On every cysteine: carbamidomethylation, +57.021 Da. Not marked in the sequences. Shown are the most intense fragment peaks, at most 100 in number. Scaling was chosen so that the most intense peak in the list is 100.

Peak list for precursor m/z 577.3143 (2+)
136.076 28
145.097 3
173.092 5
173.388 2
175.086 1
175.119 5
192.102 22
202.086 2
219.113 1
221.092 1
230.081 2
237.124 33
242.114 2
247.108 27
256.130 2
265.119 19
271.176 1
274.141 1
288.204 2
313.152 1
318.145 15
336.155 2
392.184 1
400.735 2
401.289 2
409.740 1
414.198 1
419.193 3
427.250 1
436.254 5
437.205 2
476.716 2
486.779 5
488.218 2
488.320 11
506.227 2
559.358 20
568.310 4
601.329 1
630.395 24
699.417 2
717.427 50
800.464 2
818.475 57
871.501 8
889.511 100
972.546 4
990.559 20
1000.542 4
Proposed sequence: YTATSAASILR
Confidence in the match: very high
Other candidates: none close
Modifications: none; Calculated monoisotopic mass: 1152.6139 Da; Precursor mass error: +0.1 ppm; Explained intensity: 91%; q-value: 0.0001; Protein: Potassium-transporting ATPase ATP-binding subunit (kdpB1, A0A0D8FTC7); Position in protein: 671-681; Organism: Ferrimicrobium acidiphilum
Peaks accounted for: y1 (175.119), y2 (288.204), y3 (401.289), y4 (488.320), y5 (559.358), y6 (630.395), y7 (717.427), y8 (818.475), y8++ (409.740), y9 (889.511), y10 (990.559), b2 (265.119), b3 (336.155), b4 (437.205), y2-NH3 (271.176), y7-H2O (699.417), y8-H2O (800.464), y8-H2O++ (400.735), y9-H2O (871.501), y9-H2O++ (436.254), y10-H2O (972.546), y10-H2O++ (486.779), b2-H2O (247.108), b3-H2O (318.145), b4-H2O (419.193), b5-H2O (506.227), a2 (237.124), precursor-H2O++ (568.310), int. TA-CO (145.097), int. TA (173.092), int. TAT-H2O (256.130), int. TAT (274.141), imm Y (136.076)

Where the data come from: Source species: Ferrimicrobium acidiphilum DSM 19497. The sample: run type: fraction series; strain: DSM 19497; material: cells; fraction: basic reverse phase fraction 09. Proteolysis: trypsin. MS instrument: Orbitrap Fusion | fragmentation: HCD.